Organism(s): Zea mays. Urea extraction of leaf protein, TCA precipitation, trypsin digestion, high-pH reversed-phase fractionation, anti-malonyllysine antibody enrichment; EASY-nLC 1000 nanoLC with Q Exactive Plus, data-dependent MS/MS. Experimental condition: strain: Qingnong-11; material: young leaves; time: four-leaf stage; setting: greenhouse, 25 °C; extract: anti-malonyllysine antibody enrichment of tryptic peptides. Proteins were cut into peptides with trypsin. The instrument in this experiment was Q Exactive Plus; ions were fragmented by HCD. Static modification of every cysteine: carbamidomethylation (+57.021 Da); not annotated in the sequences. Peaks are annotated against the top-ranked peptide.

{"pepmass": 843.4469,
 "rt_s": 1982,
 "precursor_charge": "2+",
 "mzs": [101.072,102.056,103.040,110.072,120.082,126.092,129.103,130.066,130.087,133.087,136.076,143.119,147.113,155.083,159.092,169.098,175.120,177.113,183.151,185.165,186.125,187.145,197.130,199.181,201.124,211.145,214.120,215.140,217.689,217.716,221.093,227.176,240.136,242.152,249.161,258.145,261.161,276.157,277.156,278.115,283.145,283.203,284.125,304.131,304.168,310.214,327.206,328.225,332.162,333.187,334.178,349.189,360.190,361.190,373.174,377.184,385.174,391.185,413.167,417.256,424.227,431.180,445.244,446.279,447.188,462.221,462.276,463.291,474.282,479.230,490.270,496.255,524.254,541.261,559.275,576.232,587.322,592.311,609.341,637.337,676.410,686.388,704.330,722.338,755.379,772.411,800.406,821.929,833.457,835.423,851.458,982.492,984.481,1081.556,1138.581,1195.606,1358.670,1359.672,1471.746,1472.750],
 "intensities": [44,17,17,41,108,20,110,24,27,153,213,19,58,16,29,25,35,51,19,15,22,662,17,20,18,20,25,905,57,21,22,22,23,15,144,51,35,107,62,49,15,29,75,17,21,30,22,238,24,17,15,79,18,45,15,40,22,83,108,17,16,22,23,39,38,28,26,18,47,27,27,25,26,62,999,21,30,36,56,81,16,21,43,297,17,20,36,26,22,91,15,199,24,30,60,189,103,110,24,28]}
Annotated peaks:
y1 147.113
y2 276.157
y3 391.185
y4 462.221
y5 559.275
y6 722.338
y7 835.423
y8 982.492
y9 1081.556
y10 1138.581
y11 1195.606
y12 1358.670
y13 1471.746
b2 215.140
b3 328.225
y1-H2O 129.103
y1-NH3 130.087
y2-H2O 258.145
y3-H2O 373.174
y6-H2O 704.330
b2-H2O 197.130
b3-H2O 310.214
b6-H2O 587.322
b7-H2O 686.388
b8-H2O 833.457
a2 187.145
int. PA 169.098
int. LL-CO 199.181
int. GGV 214.120
int. YG 221.093
int. LL 227.176
int. LY-CO 249.161
int. FL 261.161
int. LY 277.156
int. YGG 278.115
int. PAD 284.125
int. GVF 304.168
int. YPA 332.162
int. LYG 334.178
int. GGVF 361.190
int. YGGV 377.184
int. PADE 413.167
int. GVFL 417.256
int. FLY 424.227
int. LYPA 445.244
int. YPAD 447.188
E immonium 102.056
F immonium 120.082
Y immonium 136.076
y12 isotope 1359.672
y13 isotope 1472.750
Peptide: TLLYGGVFLYPADEK - almost certain, 99%
Theoretical neutral mass: 1684.8712 Da
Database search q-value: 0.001
Order not shown by the fragments: T1-L2